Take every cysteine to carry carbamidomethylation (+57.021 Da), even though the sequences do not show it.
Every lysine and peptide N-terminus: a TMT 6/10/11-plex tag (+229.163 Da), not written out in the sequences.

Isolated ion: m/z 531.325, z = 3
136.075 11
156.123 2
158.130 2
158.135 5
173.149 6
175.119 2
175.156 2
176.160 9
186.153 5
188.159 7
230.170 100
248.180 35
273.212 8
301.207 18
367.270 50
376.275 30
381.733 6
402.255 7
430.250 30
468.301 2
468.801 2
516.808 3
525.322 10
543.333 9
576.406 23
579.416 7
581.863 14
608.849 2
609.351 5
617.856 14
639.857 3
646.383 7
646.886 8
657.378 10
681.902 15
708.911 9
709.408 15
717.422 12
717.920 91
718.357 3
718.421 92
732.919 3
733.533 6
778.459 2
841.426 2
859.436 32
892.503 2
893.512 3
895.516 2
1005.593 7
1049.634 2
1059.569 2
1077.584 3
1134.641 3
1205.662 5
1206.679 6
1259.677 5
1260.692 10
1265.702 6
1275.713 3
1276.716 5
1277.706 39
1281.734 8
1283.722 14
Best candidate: AELNSDKK [very strong]
PTMs: only the fixed ones; Calculated mass: 1590.9550 Da; Share of listed intensity explained: 41%; Bonds covered: 6 of 7; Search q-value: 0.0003
Assignments:
230.170: tag ion
273.212: a1+
301.207: b1+
367.270: y2++
376.275: y1+
402.255: a2+
430.250: b2+
468.301: y4++
468.801: y4++ isotope
516.808: y5-NH3++
525.322: y5++
543.333: b3+
581.863: y6++
608.849: b7++
646.383: y7++
646.886: y7++ isotope
657.378: b4+
733.533: y2+
841.426: b6-H2O+
859.436: b6+
1049.634: y5+

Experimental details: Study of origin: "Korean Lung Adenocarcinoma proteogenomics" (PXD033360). The sample was taken from Homo sapiens. Recorded for this sample: material: lung tissue; clinical group: never-smoker lung adenocarcinoma without EGFR or ALK alteration; extract: tryptic peptides, high-pH reversed-phase fraction, global proteome; fraction: 20. Enzyme: trypsin. How were the spectra acquired? On Q Exactive, using HCD.